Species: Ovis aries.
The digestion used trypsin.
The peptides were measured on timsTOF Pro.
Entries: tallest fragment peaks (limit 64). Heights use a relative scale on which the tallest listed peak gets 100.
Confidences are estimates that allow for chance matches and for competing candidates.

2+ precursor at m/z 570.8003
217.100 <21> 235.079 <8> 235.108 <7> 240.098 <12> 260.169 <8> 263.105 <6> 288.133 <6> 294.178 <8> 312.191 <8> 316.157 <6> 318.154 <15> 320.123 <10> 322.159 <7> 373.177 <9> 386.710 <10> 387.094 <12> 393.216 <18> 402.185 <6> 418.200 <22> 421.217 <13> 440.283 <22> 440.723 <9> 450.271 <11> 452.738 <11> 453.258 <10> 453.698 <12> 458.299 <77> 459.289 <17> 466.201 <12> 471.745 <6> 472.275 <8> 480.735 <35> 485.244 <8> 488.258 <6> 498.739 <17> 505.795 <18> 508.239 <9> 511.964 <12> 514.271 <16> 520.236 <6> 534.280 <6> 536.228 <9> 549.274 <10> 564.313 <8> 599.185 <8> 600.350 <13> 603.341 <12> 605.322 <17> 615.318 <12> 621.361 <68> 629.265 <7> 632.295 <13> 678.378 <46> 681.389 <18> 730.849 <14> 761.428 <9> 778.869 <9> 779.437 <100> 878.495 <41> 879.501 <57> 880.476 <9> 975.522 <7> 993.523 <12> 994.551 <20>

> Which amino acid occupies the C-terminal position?
The residue is lysine (K).

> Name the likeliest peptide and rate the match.
1. FDVTGYPTIK (99%)

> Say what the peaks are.
y7 at 779.437; y4 at 458.299; y5 at 621.361; y6 at 678.378; y8 at 878.495; y4-H2O at 440.283; y5-H2O at 603.341; y9 at 993.523; y7-H2O at 761.428; int. PTI at 312.191; y9-H2O at 975.522; a2 at 235.108; b5 at 520.236; b2 at 263.105; y9-H2O(2+) at 488.258

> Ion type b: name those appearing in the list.
b2 and b5.

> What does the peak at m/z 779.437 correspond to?
Ion: y7. m/z: 779.437. Corresponds to the last 7 residues (TGYPTIK), charge 1+.

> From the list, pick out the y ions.
y4, y5, y6, y7, y8 and y9.